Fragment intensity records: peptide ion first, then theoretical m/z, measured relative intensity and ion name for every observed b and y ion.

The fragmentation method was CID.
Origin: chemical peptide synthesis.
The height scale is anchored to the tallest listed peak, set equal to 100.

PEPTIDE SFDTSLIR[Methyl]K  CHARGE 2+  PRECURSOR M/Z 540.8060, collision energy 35
```
1) 235.108, 30 <b2+>
2) 315.719, 4 <y5++>
3) 317.230, 22 <y2+>
4) 350.135, 32 <b3+>
5) 366.242, 55 <y6++>
6) 423.756, 85 <y7++>
7) 430.314, 39 <y3+>
8) 451.182, 16 <b4+>
9) 467.753, 5 <b8++>
10) 497.290, 17 <y8++>
11) 543.398, 2 <y4+>
12) 630.430, 66 <y5+>
13) 651.298, 5 <b6+>
14) 731.477, 74 <y6+>
15) 764.383, 3 <b7+>
16) 846.504, 100 <y7+>
17) 934.499, 22 <b8+>
```

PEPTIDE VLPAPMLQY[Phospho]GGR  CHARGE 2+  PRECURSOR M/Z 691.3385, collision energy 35
```
1) 381.250, 2 <b4+>
2) 501.217, 7 <y8++>
3) 585.262, 100 <y10++>
4) 641.804, 1 <y11++>
5) 1001.427, 9 <y8+>
6) 1169.517, 4 <y10+>
```

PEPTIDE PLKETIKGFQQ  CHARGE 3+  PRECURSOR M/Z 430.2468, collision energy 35
```
1) 147.076, 14 <y1+>
2) 211.144, 2 <b2+>
3) 339.239, 1 <b3+>
4) 341.710, 7 <b6++>
5) 405.758, 8 <b7++>
6) 468.282, 1 <b4+>
7) 507.803, 21 <b9++>
8) 539.798, 2 <y9++>
9) 569.329, 2 <b5+>
10) 571.832, 100 <b10++>
11) 596.340, 1 <y10++>
12) 607.320, 3 <y5+>
13) 682.413, 4 <b6+>
14) 1014.598, 2 <b9+>
```

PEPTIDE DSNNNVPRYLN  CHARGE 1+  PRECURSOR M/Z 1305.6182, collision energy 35
```
1) 644.263, 2 <b6+>
2) 662.362, 4 <y5+>
3) 761.430, 2 <y6+>
4) 875.473, 2 <y7+>
5) 897.417, 5 <b8+>
6) 989.516, 2 <y8+>
7) 1060.481, 4 <b9+>
8) 1103.559, 2 <y9+>
9) 1173.565, 93 <b10+>
10) 1190.591, 100 <y10+>
```

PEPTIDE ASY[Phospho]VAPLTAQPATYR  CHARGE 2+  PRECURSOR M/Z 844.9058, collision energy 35
```
1) 338.182, 3 <y2+>
2) 402.106, 6 <b3+>
3) 439.230, 2 <y3+>
4) 501.174, 13 <b4+>
5) 559.304, 2 <y10++>
6) 572.212, 25 <b5+>
7) 594.822, 1 <y11++>
8) 607.320, 38 <y5+>
9) 669.264, 1 <b6+>
10) 735.378, 18 <y6+>
11) 765.871, 2 <y13++>
12) 782.348, 10 <b7+>
13) 806.416, 16 <y7+>
14) 809.387, 3 <y14++>
15) 883.396, 7 <b8+>
16) 907.463, 12 <y8+>
17) 954.433, 9 <b9+>
18) 1020.547, 2 <y9+>
19) 1082.492, 26 <b10+>
20) 1117.600, 100 <y10+>
21) 1188.637, 23 <y11+>
22) 1250.582, 3 <b12+>
23) 1287.706, 6 <y12+>
24) 1351.629, 2 <b13+>
25) 1514.693, 2 <b14+>
```

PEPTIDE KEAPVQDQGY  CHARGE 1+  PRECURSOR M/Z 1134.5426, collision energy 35
```
1) 426.235, 2 <b4+>
2) 525.303, 11 <b5+>
3) 610.247, 10 <y5+>
4) 653.362, 16 <b6+>
5) 709.315, 2 <y6+>
6) 768.389, 86 <b7+>
7) 806.368, 100 <y7+>
8) 877.405, 67 <y8+>
9) 896.447, 34 <b8+>
10) 953.469, 21 <b9+>
11) 1006.448, 8 <y9+>
```

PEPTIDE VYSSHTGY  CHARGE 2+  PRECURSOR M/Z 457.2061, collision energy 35
```
1) 182.081, 7 <y1+>
2) 239.103, 2 <y2+>
3) 263.139, 31 <b2+>
4) 282.624, 3 <y5++>
5) 338.158, 1 <b6++>
6) 340.150, 2 <y3+>
7) 350.171, 3 <b3+>
8) 366.669, 8 <b7++>
9) 407.672, 2 <y7++>
10) 437.203, 2 <b4+>
11) 477.209, 2 <y4+>
12) 564.241, 4 <y5+>
13) 574.262, 2 <b5+>
14) 651.273, 100 <y6+>
15) 675.310, 1 <b6+>
16) 732.331, 6 <b7+>
17) 814.337, 8 <y7+>
```